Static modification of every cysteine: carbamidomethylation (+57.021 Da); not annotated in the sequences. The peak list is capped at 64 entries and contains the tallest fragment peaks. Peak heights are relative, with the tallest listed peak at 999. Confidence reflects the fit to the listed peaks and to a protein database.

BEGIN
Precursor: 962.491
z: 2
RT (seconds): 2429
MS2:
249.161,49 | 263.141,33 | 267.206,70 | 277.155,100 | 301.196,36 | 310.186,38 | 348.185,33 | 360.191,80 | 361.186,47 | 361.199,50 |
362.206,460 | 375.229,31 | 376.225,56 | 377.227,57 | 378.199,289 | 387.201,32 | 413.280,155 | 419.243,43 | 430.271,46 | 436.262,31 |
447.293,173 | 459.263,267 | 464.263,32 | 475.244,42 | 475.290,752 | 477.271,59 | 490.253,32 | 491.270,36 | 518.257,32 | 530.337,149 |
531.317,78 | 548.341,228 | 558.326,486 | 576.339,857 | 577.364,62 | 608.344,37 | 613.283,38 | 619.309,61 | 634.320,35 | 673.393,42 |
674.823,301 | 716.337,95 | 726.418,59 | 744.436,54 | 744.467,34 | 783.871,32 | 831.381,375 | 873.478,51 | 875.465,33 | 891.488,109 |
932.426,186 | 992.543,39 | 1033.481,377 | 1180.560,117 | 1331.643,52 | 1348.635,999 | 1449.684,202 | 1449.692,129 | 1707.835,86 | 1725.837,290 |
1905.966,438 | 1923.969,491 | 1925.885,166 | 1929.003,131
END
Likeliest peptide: VVYLTPAFTTPDEDLSR - almost certain
Modifications: none; Molecular formula: C87H134N20O29; Calculated monoisotopic mass: 1922.9626 Da; Cleavages seen: 12 of 16; Neutral mass: 1922.967 Da; Order not fixed by the main ion series: P11-D12, L15-R17
Annotation: y3 at 375.23, y4 at 490.25, y5 at 619.31, y7 at 831.38, y8 at 932.43, y9 at 1033.48, y10 at 1180.56, y12 at 1348.64, y12²⁺ at 674.82, y13 at 1449.68, y15 at 1725.84, b3 at 362.21, b4 at 475.29, b5 at 576.34, b6 at 673.39, b7 at 744.44, b8 at 891.49, b9 at 992.54, y13-H2O²⁺ at 716.34, y15-H2O at 1707.84, b5-H2O at 558.33, b7-H2O at 726.42, b8-H2O at 873.48, a4 at 447.29, a5 at 548.34, prec at 1923.97, int YL-CO at 249.16, int VY at 263.14, int YL at 277.16, int YLT-H2O at 360.19, int VYL at 376.23, int YLT at 378.20, int VYLT at 477.27, int PAFTT at 518.26

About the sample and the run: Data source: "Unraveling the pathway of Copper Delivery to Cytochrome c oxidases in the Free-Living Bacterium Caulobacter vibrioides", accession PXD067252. Biological source: Caulobacter vibrioides NA1000. The sample: strain: NA1000; material: whole cells. Proteins were proteolysed with trypsin. Which instrument? timsTOF Pro.